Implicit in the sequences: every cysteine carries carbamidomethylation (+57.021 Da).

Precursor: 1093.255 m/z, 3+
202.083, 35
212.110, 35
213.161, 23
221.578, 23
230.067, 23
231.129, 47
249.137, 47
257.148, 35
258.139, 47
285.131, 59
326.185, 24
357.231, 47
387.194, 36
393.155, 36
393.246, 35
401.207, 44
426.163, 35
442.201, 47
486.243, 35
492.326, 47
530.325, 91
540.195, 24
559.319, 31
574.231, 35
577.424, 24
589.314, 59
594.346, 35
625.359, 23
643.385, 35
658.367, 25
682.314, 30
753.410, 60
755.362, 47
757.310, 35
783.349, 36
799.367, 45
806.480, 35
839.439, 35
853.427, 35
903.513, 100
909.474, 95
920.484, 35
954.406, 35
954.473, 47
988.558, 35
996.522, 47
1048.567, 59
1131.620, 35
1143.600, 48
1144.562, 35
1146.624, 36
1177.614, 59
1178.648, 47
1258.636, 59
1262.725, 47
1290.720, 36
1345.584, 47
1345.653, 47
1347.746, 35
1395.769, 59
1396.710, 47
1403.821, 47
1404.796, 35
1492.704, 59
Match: KHIILEEGQEILTGDVGVTVQDPYLHFVK 90%
Modifications: none; Matched intensity: 19%; Bond coverage: 7 of 28; Order taken from the database: K1-I4, L5-Q9, L12-D22, P23-Y24, L25-H26, F27-K29
Assigned peaks:
393.246 y3+
643.385 y5+
903.513 y7+
492.326 b4+
1048.567 b9+
1177.614 b10+
589.314 b10++
1290.720 b11+
257.148 y4-NH3++
249.137 b2-NH3+

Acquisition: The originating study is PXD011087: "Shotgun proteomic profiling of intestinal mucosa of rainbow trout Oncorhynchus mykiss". Organism(s): Oncorhynchus mykiss. Recorded for this sample: material: posterior intestinal mucosa; treatment: mock exposure (sterile tryptic soya broth); time: 3 days post exposure; extract: FASP tryptic digest. Protein digestion was performed with trypsin. What were the spectra measured on? TripleTOF 5600.